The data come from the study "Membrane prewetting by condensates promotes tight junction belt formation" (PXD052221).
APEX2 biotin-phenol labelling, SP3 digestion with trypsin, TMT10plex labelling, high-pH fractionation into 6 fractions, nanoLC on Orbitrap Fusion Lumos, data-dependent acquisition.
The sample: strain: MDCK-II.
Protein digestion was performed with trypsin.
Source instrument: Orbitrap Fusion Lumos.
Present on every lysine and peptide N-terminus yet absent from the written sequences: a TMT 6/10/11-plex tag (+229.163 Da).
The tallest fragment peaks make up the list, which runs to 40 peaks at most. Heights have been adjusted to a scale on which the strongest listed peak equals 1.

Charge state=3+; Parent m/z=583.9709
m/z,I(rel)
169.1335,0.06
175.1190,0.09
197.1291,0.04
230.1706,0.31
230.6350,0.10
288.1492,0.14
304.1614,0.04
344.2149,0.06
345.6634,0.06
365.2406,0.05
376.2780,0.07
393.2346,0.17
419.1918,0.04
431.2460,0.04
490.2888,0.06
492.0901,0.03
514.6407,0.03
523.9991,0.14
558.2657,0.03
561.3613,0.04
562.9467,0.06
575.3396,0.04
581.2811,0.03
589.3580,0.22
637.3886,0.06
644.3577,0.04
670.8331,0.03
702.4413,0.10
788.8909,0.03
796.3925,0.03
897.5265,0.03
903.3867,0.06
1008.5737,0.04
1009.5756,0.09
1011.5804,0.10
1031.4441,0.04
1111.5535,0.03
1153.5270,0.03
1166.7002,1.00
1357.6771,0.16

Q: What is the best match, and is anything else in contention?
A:
#1 YPVIQTEDDRER (confident, 99%)

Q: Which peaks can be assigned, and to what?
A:
| m/z | ion |
|---|---|
| 175.1190 | y1 |
| 304.1614 | y2 |
| 230.6350 | y3²⁺ |
| 288.1492 | y4²⁺ |
| 345.6634 | y5²⁺ |
| 581.2811 | y9²⁺ |
| 1357.6771 | y11 |
| 393.2346 | b1 |
| 490.2888 | b2 |
| 589.3580 | b3 |
| 702.4413 | b4 |
| 558.2657 | y4-NH3 |
| 903.3867 | y7-NH3 |
| 1031.4441 | y8-NH3 |
| 670.8331 | y11-NH3²⁺ |
| 365.2406 | a1 |
| 561.3613 | a3 |
| 230.1706 | intact tag |

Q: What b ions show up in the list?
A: b1, b2, b3 and b4.

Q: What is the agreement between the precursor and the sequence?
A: A theoretical m/z of 583.9705 puts the error at +0.7 ppm.

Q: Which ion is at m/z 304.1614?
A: The m/z 304.1614 peak is y2, meaning the last 2 residues (ER), charge 1+.

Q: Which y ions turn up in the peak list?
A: y1, y2, y3, y4, y5, y9 and y11.